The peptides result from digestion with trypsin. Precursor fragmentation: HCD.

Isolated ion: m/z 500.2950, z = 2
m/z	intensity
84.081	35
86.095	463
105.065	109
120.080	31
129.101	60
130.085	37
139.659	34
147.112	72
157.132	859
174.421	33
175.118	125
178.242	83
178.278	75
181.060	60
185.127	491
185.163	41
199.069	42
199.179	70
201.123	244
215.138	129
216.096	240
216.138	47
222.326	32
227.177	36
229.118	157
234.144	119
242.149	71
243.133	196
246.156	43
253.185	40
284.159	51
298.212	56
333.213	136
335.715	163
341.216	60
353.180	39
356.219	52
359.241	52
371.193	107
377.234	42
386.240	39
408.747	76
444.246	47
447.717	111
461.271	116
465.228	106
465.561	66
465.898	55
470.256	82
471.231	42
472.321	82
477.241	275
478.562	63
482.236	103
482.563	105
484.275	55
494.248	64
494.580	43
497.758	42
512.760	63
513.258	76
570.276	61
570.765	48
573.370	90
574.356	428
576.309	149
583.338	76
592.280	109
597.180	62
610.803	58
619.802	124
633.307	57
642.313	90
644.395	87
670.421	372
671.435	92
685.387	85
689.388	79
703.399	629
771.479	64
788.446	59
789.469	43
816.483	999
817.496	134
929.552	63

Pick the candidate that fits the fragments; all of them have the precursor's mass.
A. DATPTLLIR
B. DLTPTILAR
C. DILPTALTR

It's B: DLTPTILAR.

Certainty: 99%
Annotated peaks: 86.095 [immonium L/I], 670.421 [y6], 201.123 [a2], 335.715 [y6²⁺], 229.118 [b2], 175.118 [y1], 573.370 [y5], 472.321 [y4], 771.479 [y7], 359.241 [y3], 246.156 [y2], 377.234 [y7-H2O²⁺], 386.240 [y7²⁺]